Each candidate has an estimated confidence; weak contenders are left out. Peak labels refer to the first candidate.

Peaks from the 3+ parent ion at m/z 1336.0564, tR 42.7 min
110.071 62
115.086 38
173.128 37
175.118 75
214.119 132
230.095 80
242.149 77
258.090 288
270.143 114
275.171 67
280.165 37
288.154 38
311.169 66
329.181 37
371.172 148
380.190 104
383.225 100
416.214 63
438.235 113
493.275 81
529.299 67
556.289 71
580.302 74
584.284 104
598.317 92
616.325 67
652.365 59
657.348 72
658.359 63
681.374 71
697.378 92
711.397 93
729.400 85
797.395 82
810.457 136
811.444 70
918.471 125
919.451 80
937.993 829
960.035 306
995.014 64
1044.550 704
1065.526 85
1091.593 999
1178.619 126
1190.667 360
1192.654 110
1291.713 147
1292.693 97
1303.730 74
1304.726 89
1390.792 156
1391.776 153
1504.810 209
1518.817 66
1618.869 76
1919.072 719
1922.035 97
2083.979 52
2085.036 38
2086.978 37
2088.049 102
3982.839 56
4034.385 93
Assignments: 275.17 -> y2 +QK, 438.24 -> y3 +Y, 652.37 -> y5 +TL, 918.47 -> y7 +HE, 1065.53 -> y8 +F, 1178.62 -> y9 +L, 1291.71 -> y10 +I, 1390.79 -> y11 +V, 1504.81 -> y13 +GG, 937.99 -> y16++ +PC(cam)I, 995.01 -> y17++ +N, 1044.55 -> y18++ +V, 960.04 -> b15++, 214.12 -> int(VN), 230.10 -> int(PC(cam)-CO), 242.15 -> int(QL), 258.09 -> int(PC(cam)), 311.17 -> int(VNP), 371.17 -> int(PC(cam)I), 584.28 -> int(PC(cam)IGGV), 110.07 -> immonium H
Assignment: NRRFYRQLLLTADDRVNPC(cam)IGGVILFHETLYQK
Chance of being right: 90%
Modifications: carbamidomethylation on C19; Formula: C180H285N53O49S; Protein match: Fructose-bisphosphate aldolase A (ALDOA, P04075); Position in protein: 55-87; Precursor neutral mass: 4005.147 Da

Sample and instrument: Sample: Homo sapiens. Cells lysed in 8 M urea with iodoacetamide, sequential Lys-C/trypsin in-solution digestion, C18 Sep-Pak cleanup, 24 reversed-phase peptide fractions, LC-MS/MS on Q Exactive, Mascot search against Swiss-Prot. Fragmentation | HCD.